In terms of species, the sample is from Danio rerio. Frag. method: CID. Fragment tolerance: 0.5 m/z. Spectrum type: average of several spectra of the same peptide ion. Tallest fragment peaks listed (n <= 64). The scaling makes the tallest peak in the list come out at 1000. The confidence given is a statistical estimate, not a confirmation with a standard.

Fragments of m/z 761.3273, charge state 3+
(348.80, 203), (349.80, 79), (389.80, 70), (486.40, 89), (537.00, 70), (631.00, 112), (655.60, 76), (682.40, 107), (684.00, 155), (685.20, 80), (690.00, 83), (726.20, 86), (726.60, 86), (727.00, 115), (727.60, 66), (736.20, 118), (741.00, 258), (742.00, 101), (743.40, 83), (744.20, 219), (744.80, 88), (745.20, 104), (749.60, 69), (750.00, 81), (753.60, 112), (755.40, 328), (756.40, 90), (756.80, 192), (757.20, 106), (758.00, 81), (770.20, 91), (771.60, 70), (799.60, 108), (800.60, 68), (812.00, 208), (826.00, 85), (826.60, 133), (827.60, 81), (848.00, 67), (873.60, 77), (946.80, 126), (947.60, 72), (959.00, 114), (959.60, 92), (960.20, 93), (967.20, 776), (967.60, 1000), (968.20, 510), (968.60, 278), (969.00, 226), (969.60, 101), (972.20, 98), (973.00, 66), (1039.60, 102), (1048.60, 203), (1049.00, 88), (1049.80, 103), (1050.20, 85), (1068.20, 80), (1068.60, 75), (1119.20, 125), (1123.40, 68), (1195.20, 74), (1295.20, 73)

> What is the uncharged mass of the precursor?
Evaluating 3 × (m/z − 1.00728) gives 2280.960 Da.

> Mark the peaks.
348.80 = b3 | 389.80 = y4 | 486.40 = y9++ | 537.00 = y5 | 631.00 = b6 | 655.60 = b12++ | 682.40 = y12++ | 684.00 = y6 | 726.20 = y13++ or b7-H2O | 741.00 = y7 | 742.00 = y7 13C | 744.20 = b7 | 755.40 = parent-H2O+++ | 799.60 = b15++ | 812.00 = y8 | 826.60 = y15++ | 946.80 = b17++ | 967.60 = y18++ | 972.20 = y9 | 1039.60 = b19++ or y19-H2O++ | 1048.60 = y19++ | 1068.20 = b20++ | 1119.20 = y10

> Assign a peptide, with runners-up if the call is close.
NAYPGQISSNMFC(cam)AGFM(ox)EGGK
Certainty: 0.99

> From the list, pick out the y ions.
y4, y5, y6, y7, y8, y9, y10, y12, y15, y18 and y19.